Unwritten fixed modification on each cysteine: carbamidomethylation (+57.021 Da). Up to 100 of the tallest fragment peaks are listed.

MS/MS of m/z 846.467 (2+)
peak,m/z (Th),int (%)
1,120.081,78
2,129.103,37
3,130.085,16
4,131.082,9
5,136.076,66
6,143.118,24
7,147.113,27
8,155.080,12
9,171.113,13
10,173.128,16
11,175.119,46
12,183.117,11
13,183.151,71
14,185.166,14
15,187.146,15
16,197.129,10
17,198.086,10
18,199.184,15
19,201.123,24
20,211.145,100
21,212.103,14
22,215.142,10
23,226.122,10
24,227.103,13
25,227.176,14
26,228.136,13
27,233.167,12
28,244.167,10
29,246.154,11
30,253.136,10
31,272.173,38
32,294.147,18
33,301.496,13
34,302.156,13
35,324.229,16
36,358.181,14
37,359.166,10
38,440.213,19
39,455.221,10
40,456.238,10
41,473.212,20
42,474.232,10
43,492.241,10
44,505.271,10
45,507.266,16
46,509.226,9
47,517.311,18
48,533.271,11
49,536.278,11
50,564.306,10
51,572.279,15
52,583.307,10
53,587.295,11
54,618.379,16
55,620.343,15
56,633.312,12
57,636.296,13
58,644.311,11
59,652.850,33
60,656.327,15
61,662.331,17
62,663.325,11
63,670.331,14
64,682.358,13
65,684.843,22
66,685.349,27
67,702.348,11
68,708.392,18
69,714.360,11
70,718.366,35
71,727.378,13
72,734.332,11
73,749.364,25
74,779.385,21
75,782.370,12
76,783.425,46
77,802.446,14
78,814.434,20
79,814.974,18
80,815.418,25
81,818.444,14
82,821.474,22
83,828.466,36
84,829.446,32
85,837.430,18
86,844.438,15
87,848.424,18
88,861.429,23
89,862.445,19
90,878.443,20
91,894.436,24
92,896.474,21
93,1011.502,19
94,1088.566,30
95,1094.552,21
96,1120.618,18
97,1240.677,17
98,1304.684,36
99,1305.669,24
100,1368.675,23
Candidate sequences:
1. IPIPLM[+15.9949]DYILNVM[+15.9949]K (99%)
Mods: oxidation on M6 and oxidation on M13
Formula: C78H130N16O21S2
Theoretical neutral mass: 1690.9038 Da
Explained intensity: 30%
Protein match: E3 ubiquitin-protein ligase HUWE1 (HUWE1, Q7Z6Z7)
Protein positions: 762-775
Species: Homo sapiens
Measured neutral mass: 1690.919 Da
Order not shown by the fragments: I1-P2, P4-M6, Y8-I9, N11-V12
Ion assignments: 211.145 [b2]; 183.151 [a2]; 136.076 [imm Y]; 129.103 [y1-H2O]; 1304.684 [y11-CH4SO]; 652.850 [y11-CH4SO 2+]; 685.349 [y11 2+ isotope]; 147.113 [y1]; 1368.675 [y11]; 684.843 [y11 2+]; 1094.552 [y9-CH4SO]; 896.474 [y7]; 1011.502 [y8]; 294.147 [y2]; 507.266 [y4]; 130.085 [y1-NH3]; 324.229 [b3]; 620.343 [y5]; 358.181 [int(PLM[+15.9949])]

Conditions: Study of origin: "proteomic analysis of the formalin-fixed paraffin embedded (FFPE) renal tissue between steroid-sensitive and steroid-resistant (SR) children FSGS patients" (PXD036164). Taxon: Homo sapiens. Sample conditions: material: kidney biopsy, formalin-fixed paraffin-embedded; clinical group: focal segmental glomerulosclerosis (children). Digestion protease: trypsin. Fragmentation was carried out by HCD, with Q Exactive HF as the instrument.